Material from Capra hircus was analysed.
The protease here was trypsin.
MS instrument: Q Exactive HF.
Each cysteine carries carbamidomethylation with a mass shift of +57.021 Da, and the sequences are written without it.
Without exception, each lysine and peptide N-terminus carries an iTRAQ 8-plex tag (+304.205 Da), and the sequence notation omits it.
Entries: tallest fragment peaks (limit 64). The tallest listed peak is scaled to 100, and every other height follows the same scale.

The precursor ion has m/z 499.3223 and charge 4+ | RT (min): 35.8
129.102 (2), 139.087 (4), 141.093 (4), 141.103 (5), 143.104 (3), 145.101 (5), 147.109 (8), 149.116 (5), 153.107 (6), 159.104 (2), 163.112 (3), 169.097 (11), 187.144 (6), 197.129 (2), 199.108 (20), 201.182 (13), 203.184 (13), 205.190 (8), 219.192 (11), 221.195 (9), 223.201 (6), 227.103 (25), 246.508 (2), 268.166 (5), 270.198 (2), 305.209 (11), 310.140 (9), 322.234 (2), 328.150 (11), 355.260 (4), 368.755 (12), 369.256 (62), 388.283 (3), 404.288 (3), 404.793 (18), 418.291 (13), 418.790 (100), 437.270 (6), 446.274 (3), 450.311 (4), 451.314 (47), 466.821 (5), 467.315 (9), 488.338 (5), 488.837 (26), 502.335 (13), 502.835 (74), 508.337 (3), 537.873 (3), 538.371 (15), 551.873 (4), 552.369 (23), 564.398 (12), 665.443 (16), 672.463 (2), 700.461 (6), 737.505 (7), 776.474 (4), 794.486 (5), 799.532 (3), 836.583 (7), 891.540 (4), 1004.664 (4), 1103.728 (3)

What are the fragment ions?
* 451.314 = y1 +K
* 564.398 = y2 +L
* 665.443 = y3 +T
* 794.486 = y4 +E
* 891.540 = y5 +P
* 446.274 = y5^2+
* 737.505 = b1 +K
* 369.256 = b1^2+
* 836.583 = b2 +V
* 418.790 = b2^2+
* 467.315 = b3^2+ +P
* 1004.664 = b4 +A
* 502.835 = b4^2+
* 1103.728 = b5 +V
* 552.369 = b5^2+
* 776.474 = y4-H2O
* 437.270 = y5-H2O^2+
* 141.103 = int PA-CO
* 169.097 = int PA
* 197.129 = int VP
* 199.108 = int PE-CO
* 227.103 = int PE
* 310.140 = int PET-H2O
* 328.150 = int PET
* 305.209 = cleaved tag

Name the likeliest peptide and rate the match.
1) KVPAVPETLK - 99%